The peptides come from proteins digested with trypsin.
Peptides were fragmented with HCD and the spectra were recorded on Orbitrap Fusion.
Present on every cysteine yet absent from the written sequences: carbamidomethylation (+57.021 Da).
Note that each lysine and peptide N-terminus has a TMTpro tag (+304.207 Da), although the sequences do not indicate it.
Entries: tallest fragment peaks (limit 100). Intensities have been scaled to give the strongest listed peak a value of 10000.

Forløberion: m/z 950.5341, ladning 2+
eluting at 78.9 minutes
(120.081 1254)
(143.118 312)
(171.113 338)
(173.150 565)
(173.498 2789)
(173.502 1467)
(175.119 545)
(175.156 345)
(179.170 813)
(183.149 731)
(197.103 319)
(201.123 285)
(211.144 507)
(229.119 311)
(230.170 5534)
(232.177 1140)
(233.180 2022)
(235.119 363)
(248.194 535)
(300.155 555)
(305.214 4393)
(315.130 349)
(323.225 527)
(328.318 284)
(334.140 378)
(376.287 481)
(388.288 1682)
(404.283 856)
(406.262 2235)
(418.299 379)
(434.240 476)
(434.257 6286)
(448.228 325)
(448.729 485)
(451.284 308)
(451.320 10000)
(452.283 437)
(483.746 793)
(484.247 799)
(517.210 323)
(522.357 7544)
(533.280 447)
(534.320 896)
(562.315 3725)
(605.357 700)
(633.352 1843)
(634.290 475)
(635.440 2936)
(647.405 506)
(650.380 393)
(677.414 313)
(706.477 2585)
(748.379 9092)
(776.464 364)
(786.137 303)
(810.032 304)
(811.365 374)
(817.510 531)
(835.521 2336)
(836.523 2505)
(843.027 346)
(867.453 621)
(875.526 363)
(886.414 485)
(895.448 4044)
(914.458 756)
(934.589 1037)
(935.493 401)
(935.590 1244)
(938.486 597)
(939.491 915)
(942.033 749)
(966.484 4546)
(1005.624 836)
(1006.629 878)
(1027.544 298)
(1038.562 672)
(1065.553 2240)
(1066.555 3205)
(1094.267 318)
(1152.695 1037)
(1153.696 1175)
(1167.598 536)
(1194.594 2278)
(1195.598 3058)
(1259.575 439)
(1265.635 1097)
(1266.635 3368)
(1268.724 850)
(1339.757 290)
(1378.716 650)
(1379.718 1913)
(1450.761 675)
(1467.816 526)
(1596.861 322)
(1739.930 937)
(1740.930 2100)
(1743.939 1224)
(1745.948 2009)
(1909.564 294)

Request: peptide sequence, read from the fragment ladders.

Precursor m/z 950.5341, charge 2+, neutral mass 1899.054 Da.

Starting from water plus a proton (19.018), the y series reads from the C-terminus:
y1 451.320: +432.302 = K(+304.21)
y2 522.357: +71.037 = A
y3 635.440: +113.083 = L/I
y4 706.477: +71.037 = A
y5 835.521: +129.044 = E
y6 934.589: +99.068 = V
y7 1005.624: +71.035 = A
y8 1152.695: +147.071 = F
What is left from the last y ion to MH+: 747.37 = a stretch of undetermined residues

Stepping through the b ions from the N-terminus, beginning from a proton (1.007):
b1 434.257: +433.250 = E with the terminal +304.21
b2 562.315: +128.058 = Q
b3 633.352: +71.037 = A
b4 748.379: +115.027 = D
b5 895.448: +147.069 = F
b6 966.484: +71.036 = A
b7 1065.553: +99.069 = V
b8 1194.594: +129.041 = E
b9 1265.635: +71.041 = A
b10 1378.716: +113.081 = L/I
The last b ion falls 503.33 short of MH+ minus water, which corresponds to possibly A + K(+304.21) (order not shown)

EQADFAVEALAK, calculated mass 1899.060 Da, is the peptide that was matched. Caveat: nothing in these steps tells L from I.

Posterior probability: 0.99
What each peak is: 451.320 y1; 522.357 y2; 635.440 y3; 706.477 y4; 835.521 y5; 934.589 y6; 1005.624 y7; 1152.695 y8; 434.257 b1; 562.315 b2; 633.352 b3; 748.379 b4; 895.448 b5; 966.484 b6; 1065.553 b7; 1194.594 b8; 1265.635 b9; 1378.716 b10; 817.510 y5-H2O; 406.262 a1; 534.320 a2; 605.357 a3; 867.453 a5; 938.486 a6; 143.118 int(AV-CO); 171.113 int(AV); 201.123 int(VE-CO); 229.119 int(VE); 300.155 int(AVE); 315.130 int(QAD); 334.140 int(ADF); 120.081 imm F; 305.214 tag ion; 836.523 y5 13C; 1006.629 y7 13C; 1153.696 y8 13C; 1195.598 b8 13C